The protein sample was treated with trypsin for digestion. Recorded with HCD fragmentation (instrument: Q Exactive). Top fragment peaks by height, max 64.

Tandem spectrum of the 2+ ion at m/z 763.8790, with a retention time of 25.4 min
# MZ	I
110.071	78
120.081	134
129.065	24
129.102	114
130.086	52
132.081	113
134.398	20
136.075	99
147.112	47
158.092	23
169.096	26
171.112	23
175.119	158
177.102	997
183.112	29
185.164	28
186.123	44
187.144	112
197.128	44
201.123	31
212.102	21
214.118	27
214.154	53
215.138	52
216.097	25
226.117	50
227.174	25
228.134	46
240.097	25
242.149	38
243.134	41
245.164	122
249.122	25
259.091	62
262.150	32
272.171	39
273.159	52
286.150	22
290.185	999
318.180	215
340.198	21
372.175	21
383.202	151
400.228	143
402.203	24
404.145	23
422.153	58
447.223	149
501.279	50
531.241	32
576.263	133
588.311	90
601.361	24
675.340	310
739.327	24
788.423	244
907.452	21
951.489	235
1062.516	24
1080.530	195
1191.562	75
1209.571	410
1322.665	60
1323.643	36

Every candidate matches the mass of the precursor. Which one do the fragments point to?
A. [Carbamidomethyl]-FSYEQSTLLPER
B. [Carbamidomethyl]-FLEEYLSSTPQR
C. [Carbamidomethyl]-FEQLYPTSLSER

Answer: B
The matched b and y ions number 2 for A, 14 for B and 2 for C.

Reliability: 85%
Annotation: 120.08 (immonium F) | 136.08 (immonium Y) | 158.09 (y1-17) | 175.12 (y1) | 177.10 (a1) | 183.11 (int. LS-18) | 201.12 (int. LS) | 215.14 (int. LE-28) | 226.12 (int. PQ) | 243.13 (int. LE) | 259.09 (int. EE) | 286.15 (y2-17) | 290.19 (a2) | 318.18 (b2) | 372.18 (int. LEE) | 383.20 (y3-17) | 400.23 (y3) | 404.15 (int. EEY-18) | 422.15 (int. EEY) | 447.22 (b3) | 501.28 (y4) | 576.26 (b4) | 588.31 (y5) | 675.34 (y6) | 739.33 (b5) | 788.42 (y7) | 951.49 (y8) | 1062.52 (y9-18) | 1080.53 (y9) | 1191.56 (y10-18) | 1209.57 (y10) | 1322.67 (y11)